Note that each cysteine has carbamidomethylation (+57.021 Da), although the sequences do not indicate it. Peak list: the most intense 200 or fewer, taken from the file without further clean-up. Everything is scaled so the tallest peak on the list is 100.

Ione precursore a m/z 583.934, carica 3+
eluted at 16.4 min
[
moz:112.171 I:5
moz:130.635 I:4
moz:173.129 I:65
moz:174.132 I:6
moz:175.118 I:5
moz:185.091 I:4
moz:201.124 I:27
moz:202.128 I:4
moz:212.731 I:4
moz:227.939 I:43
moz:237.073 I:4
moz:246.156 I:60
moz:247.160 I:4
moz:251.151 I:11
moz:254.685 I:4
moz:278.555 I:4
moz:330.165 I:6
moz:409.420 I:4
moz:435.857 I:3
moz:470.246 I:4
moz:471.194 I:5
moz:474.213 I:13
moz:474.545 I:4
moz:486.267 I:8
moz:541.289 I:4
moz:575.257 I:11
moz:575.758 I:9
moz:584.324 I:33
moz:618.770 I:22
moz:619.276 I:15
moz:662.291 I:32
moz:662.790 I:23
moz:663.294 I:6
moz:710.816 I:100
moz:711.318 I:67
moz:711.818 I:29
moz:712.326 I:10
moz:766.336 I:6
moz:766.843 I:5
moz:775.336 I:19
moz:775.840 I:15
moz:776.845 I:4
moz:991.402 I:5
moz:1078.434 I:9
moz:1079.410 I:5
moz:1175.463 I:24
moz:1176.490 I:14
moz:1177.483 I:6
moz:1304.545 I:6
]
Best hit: SLEPSSGSCAARGEDAR (0.90)
Formula: C67H112N24O29S
Bond coverage: 7 of 16
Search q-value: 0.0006
Protein's organism: Heterocephalus glaber
Neutral mass: 1748.780 Da
Fragment assignments:
173.129,a2
174.132,a2+i
175.118,y1
185.091,internal PS
201.124,b2
202.128,b2+i
246.156,y2
247.160,y2+i
330.165,b3
474.213,y14^3
474.545,y14^3+i
575.257,y11^2
575.758,y11^2+i
618.770,y12^2
619.276,y12^2+i
662.291,y13^2
662.790,y13^2+i
663.294,y13^2+2i
710.816,y14^2
711.318,y14^2+i
711.818,y14^2+2i
712.326,y14^2+3i
766.336,y15-H2O^2
766.843,y15-H2O^2+i
775.336,y15^2
775.840,y15^2+i

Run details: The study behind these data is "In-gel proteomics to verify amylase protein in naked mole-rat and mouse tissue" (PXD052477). The study's record names Mus musculus and Heterocephalus glaber. Conditions of this sample: extract: in-gel tryptic digest. Protease used: trypsin. MS2 spectra: HCD, acquired on Orbitrap Exploris 480.